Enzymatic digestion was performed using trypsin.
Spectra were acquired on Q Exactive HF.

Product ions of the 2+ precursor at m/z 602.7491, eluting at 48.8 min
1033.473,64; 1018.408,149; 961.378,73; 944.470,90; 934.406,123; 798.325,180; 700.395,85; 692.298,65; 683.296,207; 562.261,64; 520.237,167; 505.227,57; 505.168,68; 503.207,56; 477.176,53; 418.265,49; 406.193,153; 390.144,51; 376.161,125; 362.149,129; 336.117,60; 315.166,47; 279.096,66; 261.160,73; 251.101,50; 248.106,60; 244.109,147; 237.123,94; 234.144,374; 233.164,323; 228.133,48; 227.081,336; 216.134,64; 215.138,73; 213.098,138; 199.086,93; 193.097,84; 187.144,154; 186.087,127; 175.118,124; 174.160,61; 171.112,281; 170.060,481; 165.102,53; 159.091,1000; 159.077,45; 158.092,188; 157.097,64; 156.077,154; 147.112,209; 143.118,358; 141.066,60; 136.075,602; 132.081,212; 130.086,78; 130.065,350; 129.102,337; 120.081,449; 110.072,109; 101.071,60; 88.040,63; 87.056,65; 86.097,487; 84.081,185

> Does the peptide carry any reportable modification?
Modifications to report: none.

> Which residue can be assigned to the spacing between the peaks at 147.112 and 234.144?
Peak-to-peak difference 87.032; matches serine (S), residue mass 87.032.

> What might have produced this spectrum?
WGYDYNGDSK
ID confidence: 0.99

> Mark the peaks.
- K-NH3 immonium, 84.081
- N immonium, 87.056
- D immonium, 88.040
- y1-H2O, 129.102
- y1-NH3, 130.086
- Y immonium, 136.075
- y1, 147.112
- W immonium, 159.091
- y2-H2O, 216.134
- y2, 234.144
- b2, 244.109
- internal GYD, 336.117
- y4, 406.193
- y5-NH3, 503.207
- y5, 520.237
- y6, 683.296
- y7, 798.325
- y9, 1018.408

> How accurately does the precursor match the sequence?
That is an error of +0.3 ppm, since the calculated m/z is 602.7489.

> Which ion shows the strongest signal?
m/z 159.091 = W immonium; the immonium ion of tryptophan.

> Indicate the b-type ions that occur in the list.
b2.

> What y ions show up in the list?
y1, y2, y4, y5, y6, y7 and y9.